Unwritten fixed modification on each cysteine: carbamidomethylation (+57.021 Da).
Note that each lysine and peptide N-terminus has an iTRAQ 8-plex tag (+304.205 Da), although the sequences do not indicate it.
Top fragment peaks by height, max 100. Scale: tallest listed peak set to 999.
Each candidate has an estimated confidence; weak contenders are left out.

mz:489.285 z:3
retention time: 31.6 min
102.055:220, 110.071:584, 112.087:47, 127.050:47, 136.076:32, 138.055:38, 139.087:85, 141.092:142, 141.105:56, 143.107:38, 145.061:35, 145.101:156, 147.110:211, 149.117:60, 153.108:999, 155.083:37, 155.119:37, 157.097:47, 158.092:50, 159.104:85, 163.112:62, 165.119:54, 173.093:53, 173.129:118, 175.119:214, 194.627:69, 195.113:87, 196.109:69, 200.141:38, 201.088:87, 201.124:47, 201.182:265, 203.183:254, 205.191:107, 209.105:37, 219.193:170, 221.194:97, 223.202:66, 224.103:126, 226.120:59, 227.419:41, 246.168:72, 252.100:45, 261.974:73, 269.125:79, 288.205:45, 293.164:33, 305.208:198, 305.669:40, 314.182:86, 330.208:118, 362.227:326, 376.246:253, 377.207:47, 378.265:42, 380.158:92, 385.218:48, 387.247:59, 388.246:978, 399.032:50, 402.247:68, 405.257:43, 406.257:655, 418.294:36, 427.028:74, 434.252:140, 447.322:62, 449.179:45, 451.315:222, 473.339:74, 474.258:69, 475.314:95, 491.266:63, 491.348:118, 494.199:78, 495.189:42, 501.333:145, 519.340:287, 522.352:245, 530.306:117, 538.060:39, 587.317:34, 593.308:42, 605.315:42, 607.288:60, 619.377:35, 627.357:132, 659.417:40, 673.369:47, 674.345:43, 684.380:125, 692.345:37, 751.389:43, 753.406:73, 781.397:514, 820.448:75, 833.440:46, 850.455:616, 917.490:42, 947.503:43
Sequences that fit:
1) TLPPS(-18.01)GPQNLR, probability 0.90
Mods: dehydration on S5
Molecular formula: C58[13C]7H108N19[15N]O18
Calculated mass: 1464.8356 Da
Matched intensity: 26%
Backbone bonds with an ion: 10 of 10
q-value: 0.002
Measured neutral mass: 1464.833 Da
Order not fixed by the main ion series: none
Fragment annotation:
112.087  immonium R-NH3
158.092  y1-NH3
175.119  y1
224.103  internal PS(-18.01)G
288.205  y2
305.669  y5-NH3++
314.182  y5++
377.207  y7++
378.265  a1
385.218  y3-NH3
402.247  y3
406.257  b1
474.258  y9++
491.348  a2
501.333  b2-H2O
519.340  b2
530.306  y4
627.357  y5
684.380  y6
753.406  y7
833.440  y8-NH3
850.455  y8
947.503  y9

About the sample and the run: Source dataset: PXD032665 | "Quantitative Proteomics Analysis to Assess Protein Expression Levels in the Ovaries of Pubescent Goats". The sample material stems from Capra hircus. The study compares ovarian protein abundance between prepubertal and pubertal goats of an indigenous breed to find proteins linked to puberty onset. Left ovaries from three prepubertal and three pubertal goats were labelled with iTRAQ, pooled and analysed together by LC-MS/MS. Sample details: strain: Anhui white goat; material: ovary; itraq mix: prepubertal and pubertal ovaries. The peptides result from digestion with trypsin. The data come from Q Exactive HF.